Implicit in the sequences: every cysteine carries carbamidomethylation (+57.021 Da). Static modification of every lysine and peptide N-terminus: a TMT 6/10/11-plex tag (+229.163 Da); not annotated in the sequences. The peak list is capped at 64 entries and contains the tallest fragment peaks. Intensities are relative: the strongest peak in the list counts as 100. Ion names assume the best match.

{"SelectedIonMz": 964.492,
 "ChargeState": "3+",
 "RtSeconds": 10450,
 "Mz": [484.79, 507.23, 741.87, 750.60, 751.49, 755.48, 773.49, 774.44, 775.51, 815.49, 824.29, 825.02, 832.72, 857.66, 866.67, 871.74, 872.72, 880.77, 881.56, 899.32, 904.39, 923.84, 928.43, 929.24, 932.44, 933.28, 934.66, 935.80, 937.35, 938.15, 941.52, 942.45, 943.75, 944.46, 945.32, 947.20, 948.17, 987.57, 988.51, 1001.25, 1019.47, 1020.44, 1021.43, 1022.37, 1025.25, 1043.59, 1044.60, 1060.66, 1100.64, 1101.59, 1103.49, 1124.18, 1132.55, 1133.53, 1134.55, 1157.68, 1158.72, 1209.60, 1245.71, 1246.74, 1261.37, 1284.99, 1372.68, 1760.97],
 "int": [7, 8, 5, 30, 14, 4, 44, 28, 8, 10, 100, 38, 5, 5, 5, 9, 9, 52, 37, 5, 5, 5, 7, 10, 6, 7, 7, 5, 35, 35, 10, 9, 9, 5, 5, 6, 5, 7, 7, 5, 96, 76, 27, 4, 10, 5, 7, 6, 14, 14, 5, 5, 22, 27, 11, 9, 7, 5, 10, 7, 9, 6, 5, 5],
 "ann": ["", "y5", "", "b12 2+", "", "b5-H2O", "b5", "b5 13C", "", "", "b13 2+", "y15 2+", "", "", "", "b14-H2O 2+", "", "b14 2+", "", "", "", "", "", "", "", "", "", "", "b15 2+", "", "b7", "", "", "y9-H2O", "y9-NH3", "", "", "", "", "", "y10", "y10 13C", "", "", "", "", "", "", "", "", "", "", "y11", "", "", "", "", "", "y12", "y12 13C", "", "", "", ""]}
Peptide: TLESLPATNSQQFILGPDQDSTGSR
Match confidence: very likely, 90%
Elemental formula: C120[13C]4H200N33[15N]O45; Monoisotopic mass: 2890.4511 Da; Bond coverage: 8 of 24; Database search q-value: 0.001; From protein: Protein SLC31A2 (Slc31a2, Q9CPU9); Stretches of unproven order: T1-L5, P6-A7, T8-S10, G16-D20, S21-R25

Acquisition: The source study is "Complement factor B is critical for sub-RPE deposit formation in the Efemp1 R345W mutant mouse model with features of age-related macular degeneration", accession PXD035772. The biological material was derived from Mus musculus. The study tests whether alternative complement pathway factor B (Cfb) is needed for sub-RPE deposit formation in Efemp1 R345W knock-in mice, a model with features of age-related macular degeneration. Eye proteomes from aged mice of different genotypes were compared by TMT11 multiplexed quantitative proteomics. All runs are fractions of one pooled labelled sample. The protease used was trypsin. Spectra were recorded on Orbitrap Fusion Lumos using CID fragmentation. MS2 resolution: low (0.5 m/z tolerance).